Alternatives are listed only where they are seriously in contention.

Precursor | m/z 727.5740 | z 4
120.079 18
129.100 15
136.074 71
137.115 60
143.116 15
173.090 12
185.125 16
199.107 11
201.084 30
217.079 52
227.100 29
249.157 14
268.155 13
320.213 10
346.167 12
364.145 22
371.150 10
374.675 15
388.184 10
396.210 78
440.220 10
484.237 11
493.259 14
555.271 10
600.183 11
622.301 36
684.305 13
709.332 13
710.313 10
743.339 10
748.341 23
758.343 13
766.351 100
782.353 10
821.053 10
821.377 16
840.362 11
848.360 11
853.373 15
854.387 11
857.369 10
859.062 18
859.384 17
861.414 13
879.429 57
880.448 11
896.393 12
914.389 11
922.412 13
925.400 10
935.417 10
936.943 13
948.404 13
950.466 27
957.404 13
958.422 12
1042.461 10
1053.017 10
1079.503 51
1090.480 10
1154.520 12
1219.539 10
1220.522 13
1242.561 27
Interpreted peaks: -
Possible sequences: unknown

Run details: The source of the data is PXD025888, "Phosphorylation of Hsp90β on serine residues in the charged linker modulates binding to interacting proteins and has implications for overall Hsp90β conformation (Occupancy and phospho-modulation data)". The sample under study is from Homo sapiens. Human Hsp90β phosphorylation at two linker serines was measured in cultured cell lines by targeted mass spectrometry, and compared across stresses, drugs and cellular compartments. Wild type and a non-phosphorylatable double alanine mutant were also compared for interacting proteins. Acquired on Orbitrap Fusion.